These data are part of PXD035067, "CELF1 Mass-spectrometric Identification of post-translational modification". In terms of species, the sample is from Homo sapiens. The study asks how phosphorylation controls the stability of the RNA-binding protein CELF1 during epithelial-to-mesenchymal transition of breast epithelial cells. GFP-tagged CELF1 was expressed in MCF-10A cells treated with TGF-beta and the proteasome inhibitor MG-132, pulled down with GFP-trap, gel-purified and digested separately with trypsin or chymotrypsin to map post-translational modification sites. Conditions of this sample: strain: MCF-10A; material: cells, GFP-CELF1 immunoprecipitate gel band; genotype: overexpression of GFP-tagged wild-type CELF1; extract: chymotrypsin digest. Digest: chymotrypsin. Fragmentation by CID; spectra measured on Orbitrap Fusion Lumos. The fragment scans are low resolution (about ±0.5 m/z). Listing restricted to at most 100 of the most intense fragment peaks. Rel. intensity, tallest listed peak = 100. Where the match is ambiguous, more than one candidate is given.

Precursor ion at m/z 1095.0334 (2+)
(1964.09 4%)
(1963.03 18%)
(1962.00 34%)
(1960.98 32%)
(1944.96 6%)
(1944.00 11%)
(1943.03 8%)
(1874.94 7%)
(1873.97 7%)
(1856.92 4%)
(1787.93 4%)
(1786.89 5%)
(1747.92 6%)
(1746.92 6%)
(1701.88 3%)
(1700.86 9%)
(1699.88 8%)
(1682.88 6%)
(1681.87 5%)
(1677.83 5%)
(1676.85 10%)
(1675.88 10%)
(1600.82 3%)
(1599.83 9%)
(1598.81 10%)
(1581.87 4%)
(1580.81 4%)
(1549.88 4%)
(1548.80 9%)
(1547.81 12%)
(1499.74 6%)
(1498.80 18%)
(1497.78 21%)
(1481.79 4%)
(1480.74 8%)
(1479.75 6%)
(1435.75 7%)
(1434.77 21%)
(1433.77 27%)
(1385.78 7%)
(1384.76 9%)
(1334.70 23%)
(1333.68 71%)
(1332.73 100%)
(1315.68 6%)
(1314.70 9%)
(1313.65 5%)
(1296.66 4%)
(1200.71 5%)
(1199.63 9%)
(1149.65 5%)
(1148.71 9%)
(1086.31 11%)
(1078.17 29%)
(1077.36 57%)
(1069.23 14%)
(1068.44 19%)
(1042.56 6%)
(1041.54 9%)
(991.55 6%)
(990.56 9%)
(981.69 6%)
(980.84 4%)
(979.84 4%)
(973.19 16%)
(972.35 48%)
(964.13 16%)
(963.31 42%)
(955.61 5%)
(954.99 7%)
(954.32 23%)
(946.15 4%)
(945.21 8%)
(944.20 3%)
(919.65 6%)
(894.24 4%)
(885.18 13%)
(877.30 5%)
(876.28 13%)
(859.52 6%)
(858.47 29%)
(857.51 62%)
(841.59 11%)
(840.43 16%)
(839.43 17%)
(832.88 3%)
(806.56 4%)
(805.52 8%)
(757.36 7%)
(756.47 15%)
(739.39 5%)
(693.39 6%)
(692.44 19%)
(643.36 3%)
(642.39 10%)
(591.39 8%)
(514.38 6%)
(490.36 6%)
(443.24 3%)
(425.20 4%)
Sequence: AAAASAAQNTPSGTNALTTSSSPL - 99%
Intensity explained: 61%
Bonds covered: 15 of 23
Taxon: Homo sapiens
Precursor neutral mass: 2188.052 Da
Order not shown by the fragments: A1-A6, P11-S12, G13-T14, P23-L24
Matched peaks: 425.20 (b6-H2O) | 443.24 (b6) | 490.36 (y5) | 514.38 (b7) | 591.39 (y6) | 642.39 (b8) | 643.36 (b8 isotope) | 692.44 (y7) | 693.39 (y7 isotope) | 739.39 (b9-NH3) | 756.47 (b9) | 757.36 (b9 isotope) | 805.52 (y8) | 806.56 (y8 isotope) | 839.43 (b10-H2O) | 857.51 (b10) | 990.56 (y10) | 991.55 (y10 isotope) | 1041.54 (b12) | 1042.56 (b12 isotope) | 1086.31 (parent-H2O 2+) | 1148.71 (y12) | 1149.65 (y12 isotope) | 1199.63 (b14) | 1200.71 (b14 isotope) | 1296.66 (b15-NH3) | 1313.65 (b15) | 1314.70 (y14-H2O) | 1332.73 (y14) | 1333.68 (y14 isotope) | 1384.76 (b16) | 1385.78 (b16 isotope) | 1433.77 (y15) | 1434.77 (y15 isotope) | 1479.75 (b17-H2O) | 1480.74 (b17-NH3) | 1481.79 (b17-NH3 isotope) | 1497.78 (b17) | 1498.80 (b17 isotope) | 1547.81 (y16) | 1548.80 (y16 isotope) | 1580.81 (b18-H2O) | 1581.87 (b18-NH3) | 1598.81 (b18) | 1599.83 (b18 isotope) | 1675.88 (y17) | 1676.85 (y17 isotope) | 1681.87 (b19-H2O) | 1699.88 (b19) | 1700.86 (b19 isotope) | 1746.92 (y18) | 1747.92 (y18 isotope) | 1786.89 (b20) | 1787.93 (b20 isotope) | 1856.92 (b21-NH3) | 1873.97 (b21) | 1874.94 (b21 isotope) | 1943.03 (b22-H2O) | 1944.00 (b22-NH3) | 1944.96 (b22-NH3 isotope) | 1960.98 (b22) | 1962.00 (b22 isotope)